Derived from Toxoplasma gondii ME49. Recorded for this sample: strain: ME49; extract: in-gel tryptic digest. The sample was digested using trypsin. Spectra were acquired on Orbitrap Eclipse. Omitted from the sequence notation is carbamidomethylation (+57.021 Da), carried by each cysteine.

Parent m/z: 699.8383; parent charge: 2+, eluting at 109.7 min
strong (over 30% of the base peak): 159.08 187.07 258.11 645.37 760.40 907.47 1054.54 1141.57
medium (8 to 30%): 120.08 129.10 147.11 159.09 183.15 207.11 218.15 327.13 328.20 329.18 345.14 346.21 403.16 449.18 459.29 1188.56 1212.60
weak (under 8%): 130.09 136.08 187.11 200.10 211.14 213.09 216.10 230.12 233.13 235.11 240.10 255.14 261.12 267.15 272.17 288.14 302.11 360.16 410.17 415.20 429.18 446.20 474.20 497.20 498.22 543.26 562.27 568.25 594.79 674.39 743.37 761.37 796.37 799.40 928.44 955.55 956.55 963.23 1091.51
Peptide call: DAASFFDWLQAK
Est. probability: 99%
PTMs: none; Molecular formula: C66H91N15O19; Mass error: +0.3 ppm; Backbone bonds with an ion: 10 of 11; Observed mass: 1397.662 Da; Order not shown by the fragments: D1-A2
Fragment matches: 120.08: imm(F); 129.10: y(1)-H2O; 130.09: y(1)-NH3; 147.11: y(1); 159.08: a(2); 159.09: imm(W); 187.07: b(2); 200.10: internal-QA; 207.11: internal-SF-CO; 218.15: y(2); 230.12: a(3); 235.11: internal-SF; 240.10: b(3)-H2O; 258.11: b(3); 302.11: internal-DW; 327.13: b(4)-H2O; 328.20: y(3)-H2O; 329.18: y(3)-NH3; 345.14: b(4); 346.21: y(3); 410.17: internal-FFD; 415.20: internal-DWL; 449.18: internal-FDW; 459.29: y(4); 474.20: b(5)-H2O; 497.20: internal-SFFD; 543.26: internal-DWLQ; 562.27: internal-FDWL; 645.37: y(5); 743.37: y(6)-NH3; 760.40: y(6); 907.47: y(7); 1054.54: y(8); 1141.57: y(9); 1212.60: y(10)